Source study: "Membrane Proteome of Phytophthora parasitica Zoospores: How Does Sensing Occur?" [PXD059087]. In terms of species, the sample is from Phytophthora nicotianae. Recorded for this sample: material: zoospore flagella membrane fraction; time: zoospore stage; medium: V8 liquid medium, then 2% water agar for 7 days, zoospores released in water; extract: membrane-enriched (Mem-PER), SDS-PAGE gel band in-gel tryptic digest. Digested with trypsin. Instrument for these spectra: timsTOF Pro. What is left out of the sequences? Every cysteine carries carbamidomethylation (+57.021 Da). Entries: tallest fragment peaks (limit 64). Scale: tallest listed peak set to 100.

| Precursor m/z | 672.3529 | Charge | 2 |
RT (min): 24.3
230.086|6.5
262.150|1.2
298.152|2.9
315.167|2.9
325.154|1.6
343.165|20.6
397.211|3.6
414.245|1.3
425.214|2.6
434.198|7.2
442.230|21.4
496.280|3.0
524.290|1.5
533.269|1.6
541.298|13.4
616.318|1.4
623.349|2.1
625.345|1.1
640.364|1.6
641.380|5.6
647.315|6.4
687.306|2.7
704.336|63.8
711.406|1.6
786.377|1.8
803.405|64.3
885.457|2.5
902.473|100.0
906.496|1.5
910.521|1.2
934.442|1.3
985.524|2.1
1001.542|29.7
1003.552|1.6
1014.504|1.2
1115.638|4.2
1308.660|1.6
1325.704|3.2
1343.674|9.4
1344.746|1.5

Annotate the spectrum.
262.150,y2+
434.198,y4+
533.269,y5+
647.315,y6+
704.336,y7+
803.405,y8+
902.473,y9+
1001.542,y10+
343.165,b3+
442.230,b4+
541.298,b5+
640.364,b6+
687.306,y7-NH3+
786.377,y8-NH3+
885.457,y9-NH3+
325.154,b3-H2O+
623.349,b6-NH3+
315.167,a3+

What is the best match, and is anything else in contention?
DNLVVVGNVGDSR
ID confidence: 99%
Competing matches: none

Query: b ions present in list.
b3, b4, b5 and b6.

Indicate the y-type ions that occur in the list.
y2, y4, y5, y6, y7, y8, y9 and y10.

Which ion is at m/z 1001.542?
The annotation at m/z 1001.542 is y10+, which stands for the last 10 residues (VVVGNVGDSR), charge 1+.